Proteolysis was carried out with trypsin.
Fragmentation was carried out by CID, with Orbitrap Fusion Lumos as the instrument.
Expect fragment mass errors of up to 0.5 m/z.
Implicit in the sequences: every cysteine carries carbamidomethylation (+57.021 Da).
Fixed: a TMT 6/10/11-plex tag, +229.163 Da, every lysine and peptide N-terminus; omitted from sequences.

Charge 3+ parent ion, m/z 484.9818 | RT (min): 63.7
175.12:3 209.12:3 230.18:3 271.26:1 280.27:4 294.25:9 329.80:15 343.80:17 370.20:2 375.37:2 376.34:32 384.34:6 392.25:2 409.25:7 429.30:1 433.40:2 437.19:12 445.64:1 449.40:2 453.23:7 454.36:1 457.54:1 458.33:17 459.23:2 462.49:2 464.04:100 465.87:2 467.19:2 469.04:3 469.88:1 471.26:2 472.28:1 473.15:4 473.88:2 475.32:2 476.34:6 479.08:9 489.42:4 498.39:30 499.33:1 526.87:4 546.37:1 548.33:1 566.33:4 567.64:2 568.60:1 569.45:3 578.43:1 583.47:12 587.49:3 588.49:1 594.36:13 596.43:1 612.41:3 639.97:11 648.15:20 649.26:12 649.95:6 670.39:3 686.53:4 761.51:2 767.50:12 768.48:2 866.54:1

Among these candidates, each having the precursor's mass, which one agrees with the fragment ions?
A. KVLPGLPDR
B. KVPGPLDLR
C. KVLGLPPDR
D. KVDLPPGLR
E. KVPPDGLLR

The answer is E, KVPPDGLLR. Number of matched b and y ions: 10 for A, 14 for B, 11 for C, 12 for D and 16 for E.

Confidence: 99%
Labelled peaks:
175.12,y1
294.25,b1²⁺
343.80,b2²⁺
458.33,y4
459.23,y4 M+1
479.08,precursor-H2O³⁺
498.39,b5²⁺
526.87,b6²⁺
583.47,b7²⁺
587.49,b1
588.49,b1 M+1
639.97,b8²⁺
670.39,y6
686.53,b2
767.50,y7
768.48,y7 M+1